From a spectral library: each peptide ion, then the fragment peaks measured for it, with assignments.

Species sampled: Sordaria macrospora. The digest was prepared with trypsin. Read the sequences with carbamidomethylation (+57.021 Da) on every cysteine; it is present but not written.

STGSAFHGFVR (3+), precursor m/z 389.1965
```text
mz=84.045 int=37,
mz=86.097 int=28,
mz=98.060 int=181,
mz=99.055 int=12,
mz=110.071 int=343 [imm(H)],
mz=112.088 int=11 [imm(R-NH3)],
mz=115.086 int=17,
mz=116.071 int=667,
mz=120.081 int=260 [imm(F)],
mz=126.463 int=15,
mz=126.474 int=10,
mz=126.486 int=20,
mz=129.102 int=23,
mz=131.081 int=49 [internal TG-CO],
mz=141.065 int=12 [internal TG-H2O],
mz=143.081 int=405,
mz=145.061 int=48 [internal GS],
mz=153.066 int=40,
mz=158.092 int=32 [y1-NH3],
mz=159.076 int=48 [internal TG],
mz=161.092 int=420 [a2],
mz=166.061 int=12,
mz=171.075 int=67 [b2-H2O],
mz=175.119 int=230 [y1],
mz=189.087 int=188 [b2],
mz=191.118 int=37,
mz=195.087 int=23 [internal HG],
mz=196.456 int=46,
mz=198.087 int=243 [internal GSA-H2O],
mz=216.097 int=67 [internal GSA],
mz=228.097 int=48 [b3-H2O],
mz=238.080 int=11,
mz=246.107 int=25 [b3],
mz=257.136 int=20,
mz=257.163 int=13 [y2-NH3],
mz=274.187 int=27 [y2],
mz=285.134 int=73 [internal FH],
mz=299.134 int=19,
mz=301.790 int=31,
mz=308.171 int=412 [y5++],
mz=309.117 int=17,
mz=317.149 int=11,
mz=335.171 int=41,
mz=342.157 int=21 [internal FHG],
mz=356.171 int=17 [internal AFH],
mz=364.186 int=38,
mz=368.153 int=13,
mz=373.523 int=10,
mz=381.706 int=121 [y6++],
mz=417.224 int=132 [y7++],
mz=421.255 int=81 [y3],
mz=454.219 int=17,
mz=460.737 int=111 [y8++],
mz=461.248 int=26 [y4-NH3],
mz=472.233 int=76,
mz=478.277 int=999 [y4],
mz=480.244 int=99 [y9-H2O++],
mz=487.231 int=16 [b10-H2O++],
mz=500.222 int=54,
mz=544.761 int=18,
mz=598.310 int=21 [y5-NH3],
mz=615.338 int=804 [y5],
mz=762.403 int=336 [y6],
mz=833.431 int=120,
mz=876.757 int=19,
mz=977.494 int=410 [y9]
```
How sure: 99%

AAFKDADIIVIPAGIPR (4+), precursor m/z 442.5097
```text
mz=126.484 int=11,
mz=129.102 int=36,
mz=136.076 int=11,
mz=140.081 int=15,
mz=141.102 int=98 [internal PA-CO],
mz=143.081 int=26 [b2],
mz=143.118 int=15,
mz=157.134 int=16,
mz=169.096 int=67 [internal PA],
mz=175.119 int=71 [y1],
mz=185.165 int=39 [internal IV-CO],
mz=201.124 int=74 [internal DI-CO],
mz=213.159 int=30 [internal IV],
mz=226.118 int=71 [internal PAG],
mz=229.119 int=11 [internal DI],
mz=255.145 int=125 [y2-NH3],
mz=272.172 int=211 [y2],
mz=276.170 int=14 [internal FK],
mz=302.097 int=10 [internal DAD],
mz=311.207 int=47,
mz=339.203 int=25 [internal IPAG],
mz=385.255 int=12 [y3],
mz=415.179 int=12 [internal DADI],
mz=430.192 int=17 [internal KDAD],
mz=513.314 int=428 [y5],
mz=533.268 int=21 [b5],
mz=543.274 int=45,
mz=577.259 int=20,
mz=604.305 int=11 [b6],
mz=610.368 int=999 [y6],
mz=632.343 int=12,
mz=656.364 int=21,
mz=690.342 int=81,
mz=701.332 int=12 [b7-H2O],
mz=718.356 int=12,
mz=719.332 int=197 [b7],
mz=723.456 int=27 [y7],
mz=761.391 int=13,
mz=803.428 int=23,
mz=804.427 int=47 [a8],
mz=814.418 int=14 [b8-H2O],
mz=823.517 int=13,
mz=832.420 int=381 [b8],
mz=902.474 int=14,
mz=932.488 int=13,
mz=945.502 int=240 [b9],
mz=1038.630 int=14,
mz=1044.564 int=55 [b10],
mz=1192.915 int=13,
mz=1563.895 int=13
```
How sure: 99%

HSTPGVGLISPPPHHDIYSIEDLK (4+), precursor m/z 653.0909
```text
mz=185.091 int=94 [internal SP],
mz=195.114 int=19 [internal PP],
mz=201.123 int=92 [internal IS],
mz=207.088 int=27 [b2-H2O],
mz=212.103 int=24 [b4++],
mz=225.099 int=32 [b2],
mz=233.092 int=17,
mz=235.121 int=31 [internal PH],
mz=242.184 int=18 [y2-H2O],
mz=246.098 int=29,
mz=260.198 int=276 [y2],
mz=271.292 int=13,
mz=278.113 int=83,
mz=282.147 int=14 [internal SPP],
mz=283.140 int=21,
mz=290.149 int=16 [b6++],
mz=308.134 int=35 [b3-H2O],
mz=318.658 int=106 [b7++],
mz=326.143 int=33 [b3],
mz=371.223 int=24,
mz=377.182 int=16,
mz=395.199 int=20,
mz=424.254 int=19 [internal PGVGL],
mz=429.224 int=25 [internal PPPH],
mz=453.723 int=145,
mz=478.229 int=19,
mz=480.222 int=180 [b5],
mz=489.236 int=20,
mz=504.268 int=30 [y4],
mz=551.297 int=24 [a6],
mz=554.272 int=39 [y14+++],
mz=554.616 int=40,
mz=560.308 int=27,
mz=579.288 int=87 [b6],
mz=584.270 int=19,
mz=600.284 int=107 [internal PHHDI],
mz=618.299 int=132 [b7-H2O],
mz=624.299 int=82,
mz=636.310 int=977 [b7],
mz=695.336 int=34,
mz=704.382 int=78 [y6],
mz=713.370 int=55,
mz=721.395 int=102 [a8],
mz=731.385 int=198 [b8-H2O],
mz=733.858 int=38 [y12++],
mz=734.365 int=78,
mz=749.393 int=990 [b8],
mz=782.895 int=27,
mz=809.376 int=71,
mz=831.421 int=25,
mz=842.430 int=109,
mz=850.404 int=35 [y7-NH3],
mz=851.382 int=39,
mz=862.485 int=43 [b9],
mz=865.438 int=26 [y15-H2O++],
mz=867.442 int=92 [y7],
mz=874.933 int=38,
mz=906.428 int=188,
mz=913.474 int=31,
mz=931.504 int=38 [b10-H2O],
mz=977.465 int=118,
mz=980.521 int=33 [y8],
mz=1044.487 int=33,
mz=1095.549 int=61 [y9],
mz=1230.914 int=23,
mz=1232.587 int=123,
mz=1233.609 int=39,
mz=1304.569 int=178,
mz=1369.650 int=46,
mz=1369.686 int=104 [y11],
mz=1380.599 int=24,
mz=1401.622 int=101,
mz=1401.649 int=134,
mz=1402.608 int=44,
mz=1466.701 int=118 [y12],
mz=1488.661 int=35,
mz=1563.794 int=862 [y13],
mz=1564.761 int=130,
mz=1660.836 int=999 [y14],
mz=1747.856 int=487 [y15]
```
How sure: 99%

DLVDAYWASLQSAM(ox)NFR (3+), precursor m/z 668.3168
```text
mz=141.102 int=18,
mz=145.049 int=17,
mz=149.045 int=33,
mz=159.092 int=159 [imm(W)],
mz=160.065 int=19,
mz=167.055 int=74,
mz=173.128 int=36,
mz=175.119 int=34 [y1],
mz=183.113 int=37,
mz=192.682 int=19,
mz=201.123 int=686 [a2],
mz=215.102 int=18,
mz=221.084 int=21,
mz=223.062 int=24,
mz=225.043 int=139,
mz=229.118 int=389 [b2],
mz=239.095 int=94,
mz=259.173 int=17,
mz=282.826 int=19,
mz=285.009 int=53,
mz=286.139 int=61 [internal VDA],
mz=299.061 int=41,
mz=300.060 int=13,
mz=322.189 int=31 [y2],
mz=328.187 int=40 [b3],
mz=341.015 int=38,
mz=350.140 int=135,
mz=355.070 int=169,
mz=359.028 int=669,
mz=404.177 int=27,
mz=426.195 int=72 [y7-H2O++],
mz=429.089 int=122,
mz=436.229 int=44 [y3],
mz=514.242 int=24 [b5],
mz=519.270 int=27 [y4-CH4SO],
mz=536.218 int=36,
mz=583.260 int=51 [y4],
mz=590.308 int=48,
mz=636.299 int=161,
mz=654.301 int=121 [y5],
mz=677.336 int=284 [y6-CH4SO],
mz=711.131 int=216,
mz=719.048 int=999,
mz=741.332 int=435 [y6],
mz=805.392 int=281 [y7-CH4SO],
mz=852.370 int=45 [y7-NH3],
mz=859.166 int=234,
mz=869.393 int=346 [y7],
mz=918.475 int=93 [y8-CH4SO],
mz=982.473 int=108 [y8],
mz=1005.509 int=202 [y9-CH4SO],
mz=1069.513 int=182 [y9],
mz=1076.539 int=139 [y10-CH4SO],
mz=1140.535 int=199 [y10],
mz=1262.622 int=35 [b11],
mz=1326.604 int=54 [y11]
```
How sure: 99%

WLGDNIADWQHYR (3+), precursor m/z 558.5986
```text
mz=115.053 int=10,
mz=120.081 int=19,
mz=129.102 int=19,
mz=130.065 int=138,
mz=132.081 int=116,
mz=136.076 int=18 [imm(Y)],
mz=143.118 int=11 [internal LG-CO],
mz=144.081 int=55,
mz=159.091 int=509 [imm(W)],
mz=160.075 int=21,
mz=170.060 int=257,
mz=171.112 int=17 [internal LG],
mz=173.056 int=37 [internal GD],
mz=175.119 int=98 [y1],
mz=183.112 int=16,
mz=187.087 int=99,
mz=197.033 int=19,
mz=198.128 int=25,
mz=199.180 int=20,
mz=200.142 int=218,
mz=210.127 int=25,
mz=227.154 int=69,
mz=228.134 int=33 [internal NI],
mz=230.078 int=54 [internal DN],
mz=238.122 int=18 [y3++],
mz=255.149 int=351,
mz=259.105 int=18,
mz=269.088 int=20,
mz=270.072 int=10,
mz=272.175 int=390 [a2],
mz=283.122 int=11,
mz=283.144 int=67,
mz=286.139 int=15 [internal LGD],
mz=287.098 int=172 [internal GDN],
mz=300.171 int=41 [b2],
mz=312.170 int=57,
mz=315.143 int=13 [internal WQ],
mz=337.151 int=32,
mz=338.182 int=150 [y2],
mz=340.166 int=47,
mz=343.160 int=13 [internal DNI],
mz=354.175 int=17,
mz=355.162 int=68,
mz=372.188 int=94,
mz=383.155 int=18,
mz=386.680 int=12 [y5-NH3++],
mz=395.191 int=20 [y5++],
mz=400.181 int=77 [internal LGDN],
mz=426.194 int=33,
mz=452.704 int=20 [y6++],
mz=454.192 int=24,
mz=458.215 int=29 [y3-NH3],
mz=468.245 int=39,
mz=471.222 int=19,
mz=475.242 int=249 [y3],
mz=485.269 int=32,
mz=515.325 int=10,
mz=541.238 int=28,
mz=544.766 int=22 [y8++],
mz=547.294 int=12,
mz=569.234 int=83 [b5-NH3],
mz=586.268 int=55 [b5],
mz=601.787 int=29 [y9++],
mz=603.299 int=198 [y4],
mz=628.419 int=37,
mz=654.313 int=11,
mz=659.299 int=12 [y10++],
mz=679.301 int=14 [y11-NH3++],
mz=682.318 int=32 [b6-NH3],
mz=744.349 int=31 [y12++],
mz=772.341 int=32 [y5-NH3],
mz=789.379 int=478 [y5],
mz=887.373 int=31 [y6-NH3],
mz=889.475 int=17,
mz=904.407 int=508 [y6],
mz=909.376 int=42,
mz=957.428 int=15 [y7-H2O],
mz=958.415 int=44 [y7-NH3],
mz=975.444 int=999 [y7],
mz=985.428 int=79,
mz=1003.516 int=10,
mz=1037.447 int=11,
mz=1088.529 int=101 [y8],
mz=1202.536 int=14,
mz=1374.620 int=91 [y11]
```
How sure: 99%